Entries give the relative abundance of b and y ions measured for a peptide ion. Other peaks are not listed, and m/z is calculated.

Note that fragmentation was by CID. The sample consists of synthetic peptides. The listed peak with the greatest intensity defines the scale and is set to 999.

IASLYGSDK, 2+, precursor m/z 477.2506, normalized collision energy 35
147.113; 2 y1
185.128; 221 b2
203.600; 1 y4²⁺
262.140; 8 y2
272.160; 40 b3
285.132; 1 y5²⁺
341.674; 2 y6²⁺
349.172; 15 y3
385.190; 65 y7²⁺
385.245; 65 b4
406.193; 102 y4
420.709; 7 y8²⁺
548.308; 44 b5
569.257; 239 y5
605.329; 6 b6
682.341; 74 y6
692.361; 5 b7
769.373; 999 y7
807.388; 14 b8
840.410; 132 y8

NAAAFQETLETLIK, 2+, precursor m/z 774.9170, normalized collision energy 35
257.124; 178 b3
260.197; 84 y2
328.162; 242 b4
373.281; 94 y3
409.255; 6 y7²⁺
473.776; 5 y8²⁺
474.329; 373 y4
475.230; 254 b5
537.806; 19 y9²⁺
603.289; 482 b6
603.371; 482 y5
611.340; 75 y10²⁺
646.858; 26 y11²⁺
682.377; 275 y12²⁺
716.455; 236 y6
717.896; 168 y13²⁺
732.331; 251 b7
817.503; 399 y7
833.379; 96 b8
946.463; 634 b9
946.546; 634 y8
1074.604; 839 y9
1075.505; 413 b10
1176.553; 117 b11
1221.672; 999 y10
1289.637; 92 b12
1292.710; 701 y11
1363.747; 232 y12
1402.721; 292 b13

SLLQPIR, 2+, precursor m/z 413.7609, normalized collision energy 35
175.119; 42 y1
201.123; 417 b2
257.161; 7 y4²⁺
288.203; 7 y2
313.703; 999 y5²⁺
314.207; 999 b3
370.245; 23 y6²⁺
385.256; 751 y3
442.266; 228 b4
513.314; 587 y4
539.319; 4 b5
626.398; 814 y5
652.403; 52 b6
739.482; 1 y6